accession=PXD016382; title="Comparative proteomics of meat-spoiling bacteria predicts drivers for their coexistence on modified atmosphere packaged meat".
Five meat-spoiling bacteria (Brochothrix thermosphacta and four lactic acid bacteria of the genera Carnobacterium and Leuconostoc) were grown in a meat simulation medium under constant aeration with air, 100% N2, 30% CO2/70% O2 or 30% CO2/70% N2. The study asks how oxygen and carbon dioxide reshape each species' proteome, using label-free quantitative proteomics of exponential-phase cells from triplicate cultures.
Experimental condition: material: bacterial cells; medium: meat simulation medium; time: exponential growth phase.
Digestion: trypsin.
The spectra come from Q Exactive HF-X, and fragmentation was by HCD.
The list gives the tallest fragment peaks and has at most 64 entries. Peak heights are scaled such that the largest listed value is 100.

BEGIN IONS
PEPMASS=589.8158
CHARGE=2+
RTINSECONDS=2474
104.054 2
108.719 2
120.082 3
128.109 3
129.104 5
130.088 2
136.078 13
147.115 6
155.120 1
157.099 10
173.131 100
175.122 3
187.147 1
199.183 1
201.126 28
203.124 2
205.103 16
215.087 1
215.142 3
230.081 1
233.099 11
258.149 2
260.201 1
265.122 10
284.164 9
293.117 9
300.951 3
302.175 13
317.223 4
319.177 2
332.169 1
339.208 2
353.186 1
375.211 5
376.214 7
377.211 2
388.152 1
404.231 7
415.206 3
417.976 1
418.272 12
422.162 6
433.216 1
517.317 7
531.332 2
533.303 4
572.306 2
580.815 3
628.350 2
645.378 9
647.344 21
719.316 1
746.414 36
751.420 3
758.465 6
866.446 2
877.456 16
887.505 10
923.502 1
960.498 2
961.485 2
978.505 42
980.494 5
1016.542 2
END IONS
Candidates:
1. SITMVNDTGIK | confident, 99%
Modified residues: none
Chemical formula: C49H87N13O18S
Calculated monoisotopic mass: 1177.6013 Da
Organism: Carnobacterium divergens
Peaks accounted for: {"104.054": "imm(M)", "129.104": "y1-H2O", "130.088": "y1-NH3", "147.115": "y1", "173.131": "a2", "187.147": "internal IT-CO", "201.126": "b2", "205.103": "internal TM-CO", "215.087": "internal TM-H2O", "215.142": "internal IT", "230.081": "internal ND", "233.099": "internal TM", "258.149": "y5-H2O++", "260.201": "y2", "284.164": "b3-H2O", "302.175": "b3", "317.223": "y3", "332.169": "internal TMV", "388.152": "internal NDTG", "415.206": "b4-H2O", "418.272": "y4", "433.216": "b4", "533.303": "y5", "580.815": "parent-H2O++", "647.344": "y6", "746.414": "y7", "877.456": "y8", "960.498": "y9-H2O", "961.485": "y9-NH3", "978.505": "y9"}
Probable co-eluting peptide: YEELQITAGR [z=2] - y1 175.122, b2 293.117, y4 404.231, b3 422.162, y5 517.317, y6 645.378, y7 758.465, y8 887.505